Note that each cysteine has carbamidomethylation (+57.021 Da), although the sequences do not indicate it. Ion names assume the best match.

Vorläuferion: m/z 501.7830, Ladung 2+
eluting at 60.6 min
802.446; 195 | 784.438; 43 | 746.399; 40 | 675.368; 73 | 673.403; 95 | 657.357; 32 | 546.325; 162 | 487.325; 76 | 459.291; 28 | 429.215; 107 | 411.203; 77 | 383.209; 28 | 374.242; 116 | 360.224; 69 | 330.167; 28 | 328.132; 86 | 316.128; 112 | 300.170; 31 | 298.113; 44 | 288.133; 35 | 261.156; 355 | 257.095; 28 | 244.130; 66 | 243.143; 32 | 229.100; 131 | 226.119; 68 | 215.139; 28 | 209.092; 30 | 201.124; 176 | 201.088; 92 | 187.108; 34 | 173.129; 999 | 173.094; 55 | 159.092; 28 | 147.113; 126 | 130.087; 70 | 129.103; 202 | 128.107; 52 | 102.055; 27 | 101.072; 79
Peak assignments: {"y1": 147.11, "y2": 261.16, "y3": 374.24, "y4": 487.33, "y5": 673.40, "y6": 802.45, "b2": 201.12, "b3": 330.17, "y1-H2O": 129.10, "y1-NH3": 130.09, "y2-H2O": 243.14, "y2-NH3": 244.13, "y6-H2O": 784.44, "a2": 173.13, "int. EW-CO": 288.13, "int. WL": 300.17, "int. EW": 316.13, "int. EWL-H2O": 411.20, "int. EWL": 429.22, "immonium E": 102.06, "immonium W": 159.09}
Matches:
1) TVEWLINK (confidence 99%)
Modifications: none | Calculated monoisotopic mass: 1001.5546 Da | Precursor error: -3.1 ppm | From protein: NH(3)-dependent NAD(+) synthetase (nadE, Q189Z0) | Residues: 11-18 | Protein's organism: Clostridioides difficile | Neutral mass: 1001.551 Da | Order not shown by the fragments: T1-V2

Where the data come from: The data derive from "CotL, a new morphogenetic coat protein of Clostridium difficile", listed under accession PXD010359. The sample derives from Clostridioides difficile 630. Protease: trypsin. Fragment spectra were generated by HCD and measured on Q Exactive HF.